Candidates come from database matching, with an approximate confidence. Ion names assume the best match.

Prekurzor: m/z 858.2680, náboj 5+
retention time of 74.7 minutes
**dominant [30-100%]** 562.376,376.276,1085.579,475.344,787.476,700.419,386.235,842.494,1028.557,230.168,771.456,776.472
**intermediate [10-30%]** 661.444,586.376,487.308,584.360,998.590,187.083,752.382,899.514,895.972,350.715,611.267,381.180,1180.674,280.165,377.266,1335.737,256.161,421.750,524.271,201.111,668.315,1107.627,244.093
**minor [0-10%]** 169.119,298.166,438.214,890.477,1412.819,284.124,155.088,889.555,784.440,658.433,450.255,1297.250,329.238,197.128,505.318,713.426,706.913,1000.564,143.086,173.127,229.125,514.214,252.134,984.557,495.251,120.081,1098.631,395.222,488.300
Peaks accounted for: 562.376 y(3), 376.276 y(1), 1085.579 b(10), 475.344 y(2), 700.419 b(5), 842.494 b(7), 1028.557 b(9), 771.456 b(6), 776.472 y(5), 661.444 y(4), 586.376 b(4), 487.308 b(3), 584.360 int. EPK[TMT6plex], 998.590 y(14)++, 899.514 b(8), 611.267 int. PPGETE, 381.180 int. EGPP, 524.271 int. PPTVE, 244.093 int. GEG, 1412.819 y(11), 284.124 int. EGP, 889.555 y(6), 329.238 b(1), 197.128 int. PV, 706.913 y(11)++, 1000.564 a(9), 514.214 int. PGETE, 252.134 int. GPP, 1098.631 y(16)++
Peptide call: [TMT6plex]-VSAVNAAGEGPPGETEPVTVAEPK[TMT6plex]EPPTVELDVSVK[TMT6plex], 99%
PTMs: a TMT 6/10/11-plex tag on the N-terminus, a TMT 6/10/11-plex tag on K24 and a TMT 6/10/11-plex tag on K36; Formula: C181[13C]12H315N42[15N]3O63; Theoretical neutral mass: 4286.3142 Da; Precursor error: -2.5 ppm; Share of listed intensity explained: 62%; Backbone bonds with an ion: 18 of 35; Protein match: Titin (TTN, A0A5F5PKC5); Protein's organism: Equus caballus; Observed mass: 4286.304 Da; Stretches of unproven order: S2-A3, P11-V20, A21-E22, P23-E25, P26-E30

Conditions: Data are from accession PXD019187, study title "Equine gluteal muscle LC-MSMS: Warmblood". The sample under study is from Equus caballus. Recorded for this sample: strain: Warmblood; material: gluteus medius muscle; mixed groups: myofibrillar myopathy and control horses in one TMT10 set; extract: RIPA buffer protein extract, tryptic peptides. Digestion enzyme: trypsin. The data come from Q Exactive HF.